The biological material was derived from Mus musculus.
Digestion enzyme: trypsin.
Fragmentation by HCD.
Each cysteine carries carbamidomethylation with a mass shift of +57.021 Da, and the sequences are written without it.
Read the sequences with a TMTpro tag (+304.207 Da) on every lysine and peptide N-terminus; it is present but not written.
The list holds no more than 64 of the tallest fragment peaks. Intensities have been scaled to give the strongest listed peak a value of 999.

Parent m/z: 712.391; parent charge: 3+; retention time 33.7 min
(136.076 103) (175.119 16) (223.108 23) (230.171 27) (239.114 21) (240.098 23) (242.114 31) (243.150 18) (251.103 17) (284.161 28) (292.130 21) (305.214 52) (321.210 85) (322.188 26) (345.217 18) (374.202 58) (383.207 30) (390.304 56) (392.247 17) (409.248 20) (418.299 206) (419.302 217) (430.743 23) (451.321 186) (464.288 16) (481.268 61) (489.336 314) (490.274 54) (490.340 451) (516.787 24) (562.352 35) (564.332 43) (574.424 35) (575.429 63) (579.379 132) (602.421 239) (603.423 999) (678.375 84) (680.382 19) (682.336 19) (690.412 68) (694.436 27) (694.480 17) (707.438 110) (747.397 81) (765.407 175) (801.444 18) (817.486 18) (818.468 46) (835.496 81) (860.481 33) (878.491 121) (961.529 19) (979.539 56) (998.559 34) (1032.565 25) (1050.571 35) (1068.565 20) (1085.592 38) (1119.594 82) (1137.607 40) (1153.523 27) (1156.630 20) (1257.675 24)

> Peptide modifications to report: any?
None.

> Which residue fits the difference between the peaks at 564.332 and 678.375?
gap=114.043; residue=asparagine (N); residue mass=114.043

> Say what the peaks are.
y1 +K at 451.32, y2 +Q at 579.38, y3 +Q at 707.44, y4 +Q at 835.50, y5 +Y at 998.56, y6 +S at 1085.59, y7 +A at 1156.63, y8 +T at 1257.68, b1 +S at 392.25, b3 +TA at 564.33, b4 +N at 678.38, b5 +S at 765.41, b6 +I at 878.49, b7 +T at 979.54, b8 +A at 1050.57, b9 +S at 1137.61, y2-NH3 at 562.35, y3-NH3 at 690.41, y4-H2O at 817.49, y4-NH3 at 818.47, y6-NH3 at 1068.57, b5-H2O at 747.40, b6-H2O at 860.48, b7-H2O at 961.53, b8-H2O at 1032.57, b9-H2O at 1119.59, imm Y at 136.08, whole tag at 305.21

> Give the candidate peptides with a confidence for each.
STANSITASYQQQK, almost certain

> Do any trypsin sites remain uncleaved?
None.

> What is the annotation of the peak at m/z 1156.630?
The ion y7 gives the peak at m/z 1156.630; it corresponds to the last 7 residues (ASYQQQK), charge 1+.